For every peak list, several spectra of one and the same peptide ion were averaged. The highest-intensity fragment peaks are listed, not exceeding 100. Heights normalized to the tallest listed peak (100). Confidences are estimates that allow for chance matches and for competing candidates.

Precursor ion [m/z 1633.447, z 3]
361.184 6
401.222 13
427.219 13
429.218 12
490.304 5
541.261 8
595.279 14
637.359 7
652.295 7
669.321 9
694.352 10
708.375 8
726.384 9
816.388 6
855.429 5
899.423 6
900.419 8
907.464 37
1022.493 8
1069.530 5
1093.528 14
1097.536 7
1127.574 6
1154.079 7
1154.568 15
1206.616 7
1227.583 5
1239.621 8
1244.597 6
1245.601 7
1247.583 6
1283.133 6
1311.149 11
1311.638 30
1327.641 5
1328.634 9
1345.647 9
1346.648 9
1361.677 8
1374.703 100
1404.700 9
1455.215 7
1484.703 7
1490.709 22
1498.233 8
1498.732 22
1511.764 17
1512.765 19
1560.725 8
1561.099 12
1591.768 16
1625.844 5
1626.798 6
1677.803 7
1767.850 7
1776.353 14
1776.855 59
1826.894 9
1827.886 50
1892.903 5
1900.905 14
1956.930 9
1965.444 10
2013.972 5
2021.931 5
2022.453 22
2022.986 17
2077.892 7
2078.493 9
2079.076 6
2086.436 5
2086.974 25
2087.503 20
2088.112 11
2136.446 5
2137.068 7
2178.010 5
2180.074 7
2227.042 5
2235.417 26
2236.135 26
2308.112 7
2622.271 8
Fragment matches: 361.184 y3+ +ADR, 595.279 y5+ +YA, 694.352 y6+ +V, 907.464 y8+ +NV, 1022.493 y9+ +D, 1093.528 y10+ +A, 1206.616 y11+ +L, 1374.703 y13+ +PA, 1511.764 y14+ +H, 1826.894 y17+ +SN[+0.9840]L, 2137.068 y19+ +FY, 2308.112 y21+ +GN, 1154.568 y21++, 1239.621 y23++ +GI, 1283.133 y24++ +S, 2622.271 y25+ +G, 1311.638 y25++, 1404.700 y27++ +SV, 1455.215 y28++ +T, 1498.732 y29++ +S, 1591.768 y30++ +W, 1677.803 y32++ +TA, 1776.855 y34++ +PT, 1900.905 y36++ +FT, 2022.453 y38++ +N[+0.9840]Q, 2086.974 y39++ +E, 429.218 b4+, 726.384 b7+ +PTV, 855.429 b8+ +E, 1245.601 b11+ +N[+0.9840]QF, 1346.648 b12+ +T, 2178.010 b20+, 1767.850 y34-H2O++, 2013.972 y38-NH3++, 2078.493 y39-NH3++, 2227.042 y42-NH3++, 708.375 b7-H2O+, 1227.583 b11-H2O+, 1328.634 b12-H2O+, 401.222 a4+, 427.219 internal-PTVE, 637.359 internal-PLPTVE, 1512.765 y14+ isotope, 2022.986 y38++ isotope, 2087.503 y39++ isotope
Top candidate: MSPLPTVEN[+0.9840]QFTPTTAWSTSVGSGIGNFYSN[+0.9840]LHPALADNVVYAADR
Confidence: 90%
Close rivals: MSPLPTVEN[+0.9840]QFTPTTAWSTSVGSGIGN[+0.9840]FYSNLHPALADNVVYAADR, 5%
Same sequence; the site is what is uncertain.
Mods: deamidation on N9 and deamidation on N31; Chemical formula: C218H325N55O72S; Calculated monoisotopic mass: 4897.3181 Da; Share of listed intensity explained: 64%; Bond coverage: 27 of 45; Species: Escherichia coli

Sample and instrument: The sample was obtained from Escherichia coli. The method of fragmentation was HCD.